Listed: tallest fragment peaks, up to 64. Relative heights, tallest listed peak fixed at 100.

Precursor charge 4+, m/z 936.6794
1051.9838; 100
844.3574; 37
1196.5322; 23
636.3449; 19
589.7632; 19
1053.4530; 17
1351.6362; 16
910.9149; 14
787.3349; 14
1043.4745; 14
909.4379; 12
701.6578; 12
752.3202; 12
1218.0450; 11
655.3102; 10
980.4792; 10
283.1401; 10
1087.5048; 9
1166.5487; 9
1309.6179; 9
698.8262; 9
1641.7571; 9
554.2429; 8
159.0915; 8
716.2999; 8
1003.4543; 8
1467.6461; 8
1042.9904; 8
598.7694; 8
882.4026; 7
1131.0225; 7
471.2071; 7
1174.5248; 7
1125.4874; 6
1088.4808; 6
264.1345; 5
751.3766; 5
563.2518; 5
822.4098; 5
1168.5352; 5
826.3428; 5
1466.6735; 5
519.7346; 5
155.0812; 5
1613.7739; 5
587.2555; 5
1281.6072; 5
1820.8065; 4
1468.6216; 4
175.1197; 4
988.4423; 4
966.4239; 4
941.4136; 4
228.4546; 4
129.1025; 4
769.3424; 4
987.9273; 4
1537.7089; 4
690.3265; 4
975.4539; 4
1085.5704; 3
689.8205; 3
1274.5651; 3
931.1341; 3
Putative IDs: {"DRWEEAGPPSALSSSAPGQGPEADGQWASADFREGK": "99%"}
Mods: none
Elemental formula: C160H235N47O58
Theoretical neutral mass: 3742.6884 Da
Precursor mass error: +0.0 ppm
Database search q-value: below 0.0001
Taxon: Homo sapiens
Neutral mass: 3742.688 Da
Order not fixed by the main ion series: D1-E4, G18-Q19, P21-E22, G25-Q26, F32-K36
Identified fragments:
- y1-H2O, 129.1025
- int GP, 155.0812
- imm(W), 159.0915
- int PGQ, 283.1401
- b8(2+), 471.2071
- b9(2+), 519.7346
- b10-H2O(2+), 554.2429
- b10(2+), 563.2518
- b4, 587.2555
- b11-H2O(2+), 589.7632
- b11(2+), 598.7694
- y5, 636.3449
- b12(2+), 655.3102
- b13-H2O(2+), 689.8205
- b13-H2O(2+) M+1, 690.3265
- b13(2+), 698.8262
- y20(3+), 701.6578
- b5, 716.2999
- y6, 751.3766
- b6, 787.3349
- y7, 822.4098
- b7-H2O, 826.3428
- b7, 844.3574
- y16(2+), 882.4026
- y8, 909.4379
- y17(2+), 910.9149
- b8, 941.4136
- y18-NH3(2+), 966.4239
- y9, 980.4792
- y19(2+), 1003.4543
- y20-NH3(2+), 1043.4745
- y20(2+), 1051.9838
- y21(2+), 1087.5048
- b10, 1125.4874
- y22(2+), 1131.0225
- y10, 1166.5487
- a11, 1168.5352
- y23(2+), 1174.5248
- b11, 1196.5322
- y24(2+), 1218.0450
- b12, 1309.6179
- y12, 1351.6362
- y13, 1466.6735
- y14, 1537.7089
- b16, 1641.7571
- y17, 1820.8065

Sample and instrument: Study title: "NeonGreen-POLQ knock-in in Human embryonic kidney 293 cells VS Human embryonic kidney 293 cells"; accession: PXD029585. The sample originates from Homo sapiens. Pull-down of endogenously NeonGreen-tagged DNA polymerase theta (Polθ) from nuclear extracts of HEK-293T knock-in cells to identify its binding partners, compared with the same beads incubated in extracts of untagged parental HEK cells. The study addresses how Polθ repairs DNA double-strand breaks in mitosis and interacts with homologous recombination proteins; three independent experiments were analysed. Sample details: strain: HEK-293T; material: nuclear extract; extract: mNeonGreen-Trap immunoprecipitation. Digestion: trypsin. Fragmentation by HCD; spectra measured on Orbitrap Exploris 480.